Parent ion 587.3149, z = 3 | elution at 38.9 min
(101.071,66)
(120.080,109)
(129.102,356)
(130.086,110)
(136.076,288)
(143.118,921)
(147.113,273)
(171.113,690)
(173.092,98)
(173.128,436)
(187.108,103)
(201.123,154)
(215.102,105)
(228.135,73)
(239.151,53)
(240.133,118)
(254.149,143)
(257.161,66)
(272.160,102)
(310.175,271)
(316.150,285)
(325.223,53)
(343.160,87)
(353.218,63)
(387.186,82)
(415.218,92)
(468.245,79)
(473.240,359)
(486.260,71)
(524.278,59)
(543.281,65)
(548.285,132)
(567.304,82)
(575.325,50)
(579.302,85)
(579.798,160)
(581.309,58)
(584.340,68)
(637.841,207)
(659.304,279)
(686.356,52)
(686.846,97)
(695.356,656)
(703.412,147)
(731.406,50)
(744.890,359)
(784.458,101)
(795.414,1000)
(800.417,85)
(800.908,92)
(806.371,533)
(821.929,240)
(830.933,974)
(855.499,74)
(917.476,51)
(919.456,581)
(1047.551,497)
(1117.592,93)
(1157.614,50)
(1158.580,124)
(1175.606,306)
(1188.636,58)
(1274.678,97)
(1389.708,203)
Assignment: VATVDVQKLFADYYK
Posterior probability: 99%
Calculated monoisotopic mass: 1758.9192 Da; Mass error: +2.1 ppm; Cleavages seen: 13 of 14; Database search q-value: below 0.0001; Organism: Akkermansia muciniphila; Measured neutral mass: 1758.923 Da; Residues whose order the peaks leave open: A11-D12
Explained peaks:
ion	m/z
imm. Q	101.071
imm. F	120.080
y1-H2O+	129.102
y1-NH3+	130.086
imm. Y	136.076
a2+	143.118
y1+	147.113
b2+	171.113
internal-AT	173.092
internal-TV-CO	173.128
internal-VD-CO	187.108
internal-TV	201.123
internal-VD	215.102
internal-VQ	228.135
b3-H2O+	254.149
internal-QK	257.161
b3+	272.160
y2+	310.175
internal-TVD	316.150
internal-DVQ	343.160
b4-H2O+	353.218
internal-ATVD	387.186
internal-TVDV	415.218
b5-H2O+	468.245
y3+	473.240
b5+	486.260
y8++	524.278
y9-H2O++	579.302
y9-NH3++	579.798
p-H2O+++	581.309
y10++	637.841
y5+	659.304
y11-H2O++	686.356
y11-NH3++	686.846
y11++	695.356
y12++	744.890
y13++	795.414
y6+	806.371
y14-H2O++	821.929
y14++	830.933
y7+	919.456
y8+	1047.551
y9-NH3+	1158.580
y9+	1175.606
y10+	1274.678
y11+	1389.708

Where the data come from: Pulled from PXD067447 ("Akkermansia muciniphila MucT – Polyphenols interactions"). In terms of species, the sample is from Akkermansia muciniphila ATCC BAA-835. Recorded for this sample: strain: MucT (ATCC BAA-835); material: cells; medium: basal medium; treatment: vehicle control; time: 12 h. The sample was digested using trypsin. Spectra were recorded on Orbitrap Exploris 480 using HCD fragmentation.